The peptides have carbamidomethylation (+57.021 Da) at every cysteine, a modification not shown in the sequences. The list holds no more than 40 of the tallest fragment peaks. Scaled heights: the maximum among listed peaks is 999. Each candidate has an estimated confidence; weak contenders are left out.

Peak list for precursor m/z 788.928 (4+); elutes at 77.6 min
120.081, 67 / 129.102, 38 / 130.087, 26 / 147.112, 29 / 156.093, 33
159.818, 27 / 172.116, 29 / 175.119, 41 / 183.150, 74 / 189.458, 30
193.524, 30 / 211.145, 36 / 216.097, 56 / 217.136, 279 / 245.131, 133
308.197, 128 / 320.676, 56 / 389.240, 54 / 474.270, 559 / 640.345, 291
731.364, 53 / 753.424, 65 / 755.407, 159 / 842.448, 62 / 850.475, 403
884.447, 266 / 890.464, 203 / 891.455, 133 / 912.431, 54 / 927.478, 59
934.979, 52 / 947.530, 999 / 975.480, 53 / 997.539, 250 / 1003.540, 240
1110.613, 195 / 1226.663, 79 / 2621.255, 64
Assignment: RLAEVADELIDKLQSDGPAALPPLPPSSPR (probable)
PTMs: none | Chemical formula: C139H230N38O45 | Precursor neutral mass: 3151.683 Da | Order not fixed by the main ion series: R1-D7, D11-G17, P18-L21, P25-P29
Identified fragments:
  175.119 y1
  183.150 LP-CO internal
  211.145 LP internal
  216.097 QS internal
  308.197 LPP internal
  320.676 y6++
  474.270 y9++
  640.345 y6
  753.424 y7
  755.407 b7
  850.475 y8
  884.447 b8
  890.464 b16-NH3++
  927.478 b17++
  947.530 y9
  997.539 b9
  1110.613 b10

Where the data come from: Organism(s): Mycobacterium tuberculosis TBR27. Experimental condition: material: inner membrane domain fraction; medium: Middlebrook 7H9 with OADC. Digestion protease: trypsin. Mass spectrometer used: Q Exactive.